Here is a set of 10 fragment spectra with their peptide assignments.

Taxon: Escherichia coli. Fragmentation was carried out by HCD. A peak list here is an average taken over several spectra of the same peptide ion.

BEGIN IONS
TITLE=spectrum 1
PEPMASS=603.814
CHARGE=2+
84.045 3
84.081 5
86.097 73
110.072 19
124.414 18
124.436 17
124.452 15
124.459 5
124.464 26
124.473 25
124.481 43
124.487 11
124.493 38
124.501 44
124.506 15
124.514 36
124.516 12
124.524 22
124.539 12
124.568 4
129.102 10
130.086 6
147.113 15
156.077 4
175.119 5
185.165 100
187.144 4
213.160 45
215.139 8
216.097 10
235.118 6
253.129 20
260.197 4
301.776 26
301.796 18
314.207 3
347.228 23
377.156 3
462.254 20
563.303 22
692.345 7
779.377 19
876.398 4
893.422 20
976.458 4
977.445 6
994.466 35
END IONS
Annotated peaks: [(84.045, "imm E-H2O"), (84.081, "imm K-NH3"), (86.097, "imm L/I"), (129.102, "y1-H2O"), (130.086, "y1-NH3"), (147.113, "y1"), (185.165, "a2"), (187.144, "int LT-CO"), (213.160, "b2"), (215.139, "int LT"), (216.097, "int TN"), (260.197, "y2"), (314.207, "b3"), (347.228, "y3"), (462.254, "y4"), (563.303, "y5"), (692.345, "y6"), (779.377, "y7"), (876.398, "y8-NH3"), (893.422, "y8"), (976.458, "y9-H2O"), (977.445, "y9-NH3"), (994.466, "y9")]
Proposed peptide: VLTNSETN(deam)SIK
How sure: 99%
Explained intensity: 50% | From protein: Uncharacterized protein YjbD (yjbD, P32685) | Protein positions: 33-43

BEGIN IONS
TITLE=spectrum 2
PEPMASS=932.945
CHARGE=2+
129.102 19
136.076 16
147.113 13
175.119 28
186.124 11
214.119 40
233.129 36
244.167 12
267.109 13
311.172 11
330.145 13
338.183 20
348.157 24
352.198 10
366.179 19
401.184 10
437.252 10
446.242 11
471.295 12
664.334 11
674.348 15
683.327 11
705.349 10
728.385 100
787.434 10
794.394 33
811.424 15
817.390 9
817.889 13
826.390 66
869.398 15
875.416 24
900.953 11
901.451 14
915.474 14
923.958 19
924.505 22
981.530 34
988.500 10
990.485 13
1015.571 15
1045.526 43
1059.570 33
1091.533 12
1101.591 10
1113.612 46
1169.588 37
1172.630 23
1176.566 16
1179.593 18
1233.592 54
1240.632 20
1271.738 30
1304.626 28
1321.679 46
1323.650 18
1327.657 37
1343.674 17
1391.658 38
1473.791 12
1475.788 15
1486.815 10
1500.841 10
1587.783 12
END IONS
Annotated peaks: [(136.076, "imm Y"), (175.119, "y1"), (186.124, "a2"), (214.119, "b2"), (311.172, "b3"), (330.145, "int PYS-H2O"), (338.183, "y2"), (348.157, "int PYS"), (437.252, "y3"), (728.385, "y6"), (794.394, "y15-CH4SO 2+"), (811.424, "y7-CH4SO"), (817.390, "y15-H2O 2+"), (817.889, "y15-H2O 2+ isotope"), (826.390, "y15 2+"), (875.416, "y7"), (900.953, "p-CH4SO 2+"), (901.451, "p-CH4SO 2+ isotope"), (924.505, "y8-CH4SO"), (981.530, "y9-CH4SO"), (988.500, "y8"), (1045.526, "y9"), (1169.588, "y11-CH4SO"), (1176.566, "y10"), (1233.592, "y11"), (1240.632, "y12-CH4SO"), (1304.626, "y12"), (1327.657, "y13-CH4SO"), (1391.658, "y13"), (1587.783, "y15-CH4SO")]
Proposed peptide: VNPYSAGMGLM(ox)PGHVYR
How sure: 99%
Explained intensity: 58% | From protein: 4-aminobutyrate aminotransferase GabT (gabT, P22256) | Protein positions: 152-168

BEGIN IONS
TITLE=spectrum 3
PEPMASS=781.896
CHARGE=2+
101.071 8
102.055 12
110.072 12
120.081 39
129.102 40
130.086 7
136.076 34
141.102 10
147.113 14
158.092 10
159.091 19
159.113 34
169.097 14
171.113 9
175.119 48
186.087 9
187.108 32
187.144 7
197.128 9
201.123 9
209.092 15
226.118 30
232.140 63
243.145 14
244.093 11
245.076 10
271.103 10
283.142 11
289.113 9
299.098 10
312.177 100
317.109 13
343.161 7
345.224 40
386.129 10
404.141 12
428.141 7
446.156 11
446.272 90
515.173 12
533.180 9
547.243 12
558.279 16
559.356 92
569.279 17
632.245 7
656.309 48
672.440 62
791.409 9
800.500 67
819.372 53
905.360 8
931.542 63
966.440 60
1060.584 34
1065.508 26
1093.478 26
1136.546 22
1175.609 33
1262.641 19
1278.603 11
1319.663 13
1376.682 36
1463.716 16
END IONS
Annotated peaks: [(101.071, "imm Q"), (102.055, "imm E"), (158.092, "y1-NH3"), (159.113, "a2"), (169.097, "b2-H2O"), (171.113, "int LG"), (175.119, "y1"), (187.108, "b2"), (226.118, "b3-H2O"), (232.140, "y2"), (245.076, "int DE"), (283.142, "b4-H2O"), (289.113, "int SGGS"), (317.109, "int GGSD"), (345.224, "y3"), (446.272, "y4"), (559.356, "y5"), (672.440, "y6"), (800.500, "y7"), (931.542, "y8"), (1060.584, "y9"), (1175.609, "y10"), (1262.641, "y11"), (1319.663, "y12"), (1376.682, "y13"), (1463.716, "y14")]
Proposed peptide: VSGGSDEMQILTLGR
How sure: 99%
Explained intensity: 54% | From protein: Crotonobetainyl-CoA reductase (caiA, P60584) | Protein positions: 359-373

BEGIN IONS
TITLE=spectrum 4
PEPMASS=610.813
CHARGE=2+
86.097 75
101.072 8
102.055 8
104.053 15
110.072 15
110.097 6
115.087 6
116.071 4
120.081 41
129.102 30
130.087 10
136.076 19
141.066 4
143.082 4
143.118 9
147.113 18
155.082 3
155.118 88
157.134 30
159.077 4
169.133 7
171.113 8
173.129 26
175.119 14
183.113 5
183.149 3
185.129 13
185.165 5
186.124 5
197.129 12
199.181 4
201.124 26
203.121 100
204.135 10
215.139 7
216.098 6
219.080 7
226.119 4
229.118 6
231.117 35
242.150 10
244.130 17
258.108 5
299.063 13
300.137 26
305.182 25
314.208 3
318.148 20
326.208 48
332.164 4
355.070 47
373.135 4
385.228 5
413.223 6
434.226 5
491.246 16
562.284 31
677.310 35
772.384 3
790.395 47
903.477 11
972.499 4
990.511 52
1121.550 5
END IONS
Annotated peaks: [(86.097, "imm L/I"), (102.055, "imm E"), (104.053, "imm M"), (129.102, "y1-H2O"), (130.087, "y1-NH3"), (141.066, "int TG-H2O"), (147.113, "y1"), (159.077, "int TG"), (173.129, "int SI-CO"), (183.113, "int SI-H2O"), (186.124, "y2-H2O"), (201.124, "int SI"), (203.121, "a2"), (204.135, "y2"), (219.080, "int MS"), (229.118, "int LD"), (231.117, "b2"), (258.108, "int AGE"), (300.137, "b3-H2O"), (305.182, "y3"), (314.208, "int SIL"), (318.148, "b3"), (332.164, "int MSI"), (373.135, "int DAGE"), (413.223, "b4-H2O"), (434.226, "y4"), (491.246, "y5"), (562.284, "y6"), (677.310, "y7"), (772.384, "y8-H2O"), (790.395, "y8"), (903.477, "y9"), (972.499, "y10-H2O"), (990.511, "y10"), (1121.550, "y11")]
Proposed peptide: VMSILDAGETGK
How sure: 99%
Explained intensity: 60% | From protein: Hydroxylamine reductase (hcp, P75825) | Protein positions: 214-225

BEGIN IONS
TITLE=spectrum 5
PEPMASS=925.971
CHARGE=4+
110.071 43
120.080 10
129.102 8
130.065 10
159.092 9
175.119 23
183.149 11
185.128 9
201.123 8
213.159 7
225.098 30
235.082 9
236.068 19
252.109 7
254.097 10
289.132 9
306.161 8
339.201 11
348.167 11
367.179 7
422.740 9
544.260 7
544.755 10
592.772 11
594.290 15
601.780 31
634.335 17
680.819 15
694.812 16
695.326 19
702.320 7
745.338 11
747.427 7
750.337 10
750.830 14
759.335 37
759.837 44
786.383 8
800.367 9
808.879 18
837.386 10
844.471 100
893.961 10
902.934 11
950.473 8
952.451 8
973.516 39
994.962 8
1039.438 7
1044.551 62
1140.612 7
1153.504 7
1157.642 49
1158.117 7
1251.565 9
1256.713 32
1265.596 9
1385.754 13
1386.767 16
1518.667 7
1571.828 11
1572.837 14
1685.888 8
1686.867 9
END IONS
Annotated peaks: [(110.071, "imm H"), (159.092, "imm W"), (175.119, "y1"), (185.128, "int LA"), (201.123, "int TV"), (213.159, "int VL"), (289.132, "y2-NH3"), (306.161, "y2"), (339.201, "int PIQ"), (422.740, "y7 2+"), (634.335, "y5"), (747.427, "y6"), (844.471, "y7"), (973.516, "y8"), (1044.551, "y9"), (1140.612, "y10-NH3"), (1157.642, "y10"), (1256.713, "y11"), (1385.754, "y12"), (1386.767, "y12 isotope"), (1571.828, "y13"), (1572.837, "y13 isotope"), (1686.867, "y14")]
Proposed peptide: VSKLEVN(deam)RDHLLDELDHN(deam)WEVLAEPIQTVMR
How sure: 90%
Explained intensity: 49% | From protein: Adenylosuccinate lyase (purB, P0AB89) | Protein positions: 364-394

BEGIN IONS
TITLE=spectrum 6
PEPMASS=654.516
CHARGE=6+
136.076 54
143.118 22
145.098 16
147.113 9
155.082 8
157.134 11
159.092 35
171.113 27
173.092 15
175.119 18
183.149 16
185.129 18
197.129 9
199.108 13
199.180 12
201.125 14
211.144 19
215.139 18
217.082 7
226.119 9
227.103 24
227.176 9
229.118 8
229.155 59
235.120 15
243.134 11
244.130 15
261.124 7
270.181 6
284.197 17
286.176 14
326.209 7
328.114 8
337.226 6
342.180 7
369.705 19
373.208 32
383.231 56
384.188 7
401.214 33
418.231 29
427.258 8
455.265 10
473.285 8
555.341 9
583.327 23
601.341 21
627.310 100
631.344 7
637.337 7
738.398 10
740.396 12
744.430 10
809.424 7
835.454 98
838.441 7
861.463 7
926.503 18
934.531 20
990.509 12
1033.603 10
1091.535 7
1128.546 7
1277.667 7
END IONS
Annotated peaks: [(143.118, "a2"), (159.092, "imm W"), (171.113, "b2"), (175.119, "y1"), (270.181, "b3"), (286.176, "int TLA"), (342.180, "int NNL"), (369.705, "y6 2+"), (418.231, "y7 2+"), (455.265, "y4-H2O"), (473.285, "y4"), (601.341, "y5"), (738.398, "y6"), (835.454, "y7"), (934.531, "b9"), (1033.603, "b10"), (1277.667, "b12")]
Proposed peptide: VAVTELAHIVDETLAANNLDRSQLDWLVPHQANLR
How sure: 90%
Explained intensity: 31% | From protein: Beta-ketoacyl-[acyl-carrier-protein] synthase III (fabH, P0A6R0) | Protein positions: 215-249

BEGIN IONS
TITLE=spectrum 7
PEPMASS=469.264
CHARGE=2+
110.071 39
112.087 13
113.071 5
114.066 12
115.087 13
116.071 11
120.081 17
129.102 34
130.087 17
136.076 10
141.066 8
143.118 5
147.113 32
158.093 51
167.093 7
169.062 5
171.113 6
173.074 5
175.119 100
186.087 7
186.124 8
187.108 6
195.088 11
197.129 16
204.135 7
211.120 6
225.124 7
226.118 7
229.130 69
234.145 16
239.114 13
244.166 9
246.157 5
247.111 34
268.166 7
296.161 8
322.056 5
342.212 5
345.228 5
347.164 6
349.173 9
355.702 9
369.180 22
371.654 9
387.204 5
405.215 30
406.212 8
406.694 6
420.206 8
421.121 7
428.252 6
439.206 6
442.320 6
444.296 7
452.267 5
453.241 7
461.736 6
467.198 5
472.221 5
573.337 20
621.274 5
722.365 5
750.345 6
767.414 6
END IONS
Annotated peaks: [(110.071, "imm H"), (112.087, "imm R-NH3"), (143.118, "a2"), (158.093, "y1-NH3"), (171.113, "b2"), (175.119, "y1"), (345.228, "y3"), (355.702, "y6 2+"), (444.296, "y4"), (573.337, "y5"), (767.414, "y7")]
Proposed peptide: VAGHEVIGR
How sure: 99%
Explained intensity: 30% | From protein: Aldehyde reductase Ahr (ahr, P27250) | Protein positions: 60-68

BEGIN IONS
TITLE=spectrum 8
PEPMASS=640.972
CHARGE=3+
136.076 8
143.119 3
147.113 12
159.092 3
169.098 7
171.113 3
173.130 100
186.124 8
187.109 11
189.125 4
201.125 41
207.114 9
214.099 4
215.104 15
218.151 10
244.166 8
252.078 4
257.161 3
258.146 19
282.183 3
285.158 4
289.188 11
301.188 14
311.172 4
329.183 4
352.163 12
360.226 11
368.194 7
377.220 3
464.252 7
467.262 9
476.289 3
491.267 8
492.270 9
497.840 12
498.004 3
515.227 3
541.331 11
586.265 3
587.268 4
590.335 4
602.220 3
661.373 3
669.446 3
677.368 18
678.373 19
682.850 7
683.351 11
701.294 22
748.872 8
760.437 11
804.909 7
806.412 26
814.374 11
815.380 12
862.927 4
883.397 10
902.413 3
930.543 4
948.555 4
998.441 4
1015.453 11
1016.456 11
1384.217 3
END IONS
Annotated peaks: [(136.076, "imm Y"), (147.113, "y1"), (187.109, "a2"), (201.125, "y2-NH3"), (215.104, "b2"), (218.151, "y2"), (289.188, "y3"), (352.163, "b3"), (360.226, "y4"), (491.267, "y5"), (515.227, "b4"), (586.265, "b5"), (590.335, "y6"), (677.368, "y7"), (701.294, "b6"), (806.412, "y8"), (814.374, "b7"), (815.380, "b7 isotope"), (883.397, "b8-H2O"), (902.413, "y17-H2O 2+")]
Proposed peptide: VDHYADLSN(deam)VESVMAAAK
How sure: 99%
Explained intensity: 39% | From protein: 3-dehydroquinate dehydratase (aroD, P05194) | Protein positions: 49-66

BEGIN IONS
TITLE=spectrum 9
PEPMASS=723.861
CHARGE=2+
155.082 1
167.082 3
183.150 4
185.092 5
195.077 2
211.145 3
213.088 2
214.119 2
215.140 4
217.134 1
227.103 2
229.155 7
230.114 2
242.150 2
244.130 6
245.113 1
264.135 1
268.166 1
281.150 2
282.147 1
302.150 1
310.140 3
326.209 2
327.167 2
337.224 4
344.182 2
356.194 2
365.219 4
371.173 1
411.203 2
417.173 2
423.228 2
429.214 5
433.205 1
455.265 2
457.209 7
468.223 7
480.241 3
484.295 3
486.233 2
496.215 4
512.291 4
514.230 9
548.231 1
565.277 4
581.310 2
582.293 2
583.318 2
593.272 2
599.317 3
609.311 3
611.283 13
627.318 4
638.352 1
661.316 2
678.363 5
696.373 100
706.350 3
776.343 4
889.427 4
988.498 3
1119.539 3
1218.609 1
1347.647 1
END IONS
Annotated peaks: [(433.205, "y3"), (486.233, "y8-NH3 2+"), (548.231, "y4"), (661.316, "y5"), (776.343, "y6"), (889.427, "y7"), (988.498, "y8"), (1119.539, "y9"), (1218.609, "y10"), (1347.647, "y11")]
Proposed peptide: VEVMVLDIDEER
How sure: 90%
Explained intensity: 8% | From protein: Small ribosomal subunit protein bS1 (rpsA, P0AG67) | Protein positions: 328-339

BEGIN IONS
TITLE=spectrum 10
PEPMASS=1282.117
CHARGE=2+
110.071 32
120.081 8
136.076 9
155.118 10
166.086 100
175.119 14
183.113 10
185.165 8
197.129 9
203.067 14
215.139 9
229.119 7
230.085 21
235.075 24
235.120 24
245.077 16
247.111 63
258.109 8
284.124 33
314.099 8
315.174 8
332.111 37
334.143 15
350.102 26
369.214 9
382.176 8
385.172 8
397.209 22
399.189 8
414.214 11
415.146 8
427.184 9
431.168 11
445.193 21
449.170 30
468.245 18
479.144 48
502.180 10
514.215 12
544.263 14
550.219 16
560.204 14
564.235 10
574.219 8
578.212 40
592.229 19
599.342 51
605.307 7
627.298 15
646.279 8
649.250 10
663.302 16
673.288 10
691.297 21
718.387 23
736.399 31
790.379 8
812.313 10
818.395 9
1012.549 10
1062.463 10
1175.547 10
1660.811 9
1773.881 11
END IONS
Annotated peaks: [(110.071, "imm H"), (120.081, "imm F"), (136.076, "imm Y"), (183.113, "b2-CH4SO"), (247.111, "b2"), (258.109, "int GEA"), (284.124, "int PGE"), (314.099, "int SDE-H2O"), (332.111, "int SDE"), (334.143, "b3"), (350.102, "int M(ox)SD"), (382.176, "int AFY"), (385.172, "b4-CH4SO"), (397.209, "int PGEL"), (414.214, "int YLH"), (445.193, "int SDEI"), (449.170, "b4"), (468.245, "int PGELA"), (479.144, "int M(ox)SDE"), (514.215, "b5-CH4SO"), (550.219, "a5"), (560.204, "b5-H2O"), (578.212, "b5"), (599.342, "y6"), (627.298, "b6-CH4SO"), (663.302, "a6"), (673.288, "b6-H2O"), (691.297, "b6"), (718.387, "y7-H2O"), (736.399, "y7"), (1012.549, "y9"), (1773.881, "y16")]
Proposed peptide: VM(ox)SDEIVLDEGEAFYLHPGELAL
How sure: 90%
Explained intensity: 60% | From protein: dCTP deaminase (dcd, P28248) | Protein positions: 68-90